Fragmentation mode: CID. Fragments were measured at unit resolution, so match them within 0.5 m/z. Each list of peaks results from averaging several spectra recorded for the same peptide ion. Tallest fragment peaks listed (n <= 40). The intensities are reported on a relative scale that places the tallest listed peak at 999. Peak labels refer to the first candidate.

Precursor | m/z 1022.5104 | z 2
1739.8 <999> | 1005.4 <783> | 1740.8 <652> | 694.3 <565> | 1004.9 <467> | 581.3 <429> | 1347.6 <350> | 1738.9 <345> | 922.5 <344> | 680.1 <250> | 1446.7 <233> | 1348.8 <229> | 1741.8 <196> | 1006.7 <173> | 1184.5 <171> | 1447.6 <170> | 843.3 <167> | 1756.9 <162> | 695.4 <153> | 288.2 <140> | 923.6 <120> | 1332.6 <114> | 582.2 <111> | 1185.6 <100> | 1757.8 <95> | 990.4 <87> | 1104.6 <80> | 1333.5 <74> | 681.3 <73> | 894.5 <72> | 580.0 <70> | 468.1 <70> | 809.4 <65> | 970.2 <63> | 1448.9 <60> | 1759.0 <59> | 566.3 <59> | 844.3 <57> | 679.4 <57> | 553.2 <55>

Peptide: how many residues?
16 residues in total.

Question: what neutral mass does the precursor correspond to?
2043.006 Da, where the mass equals 2 times (m/z − 1.00728).

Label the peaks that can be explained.
288.2 y2, 468.1 b4-NH3, 566.3 y4, 581.3 b5-NH3, 582.2 b5-NH3 13C, 679.4 b6-H2O, 694.3 y5, 695.4 y5 13C, 809.4 y6, 843.3 b7-NH3, 844.3 b7-NH3 13C, 894.5 y14^2, 922.5 y7, 923.6 y7 13C, 990.4 b8-NH3, 1104.6 b9-H2O, 1184.5 y9, 1185.6 y9 13C, 1332.6 b11-H2O, 1347.6 y10, 1446.7 y11, 1447.6 y11 13C, 1739.8 b14-NH3, 1740.8 b14-NH3 13C, 1756.9 b14, 1757.8 b14 13C

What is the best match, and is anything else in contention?
QQNNIVYFDLDKYDIR
Reliability: 0.99
Other contenders: nothing close

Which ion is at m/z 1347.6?
What appears at m/z 1347.6 is y10, namely the last 10 residues (YFDLDKYDIR), charge 1+.

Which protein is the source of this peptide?
Peptidoglycan-associated lipoprotein (pal, P0A912), residues 66 to 81.

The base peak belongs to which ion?
The signal at m/z 1739.8 corresponds to b14-NH3, namely the first 14 residues (QQNNIVYFDLDKYD), charge 1+ after loss of ammonia.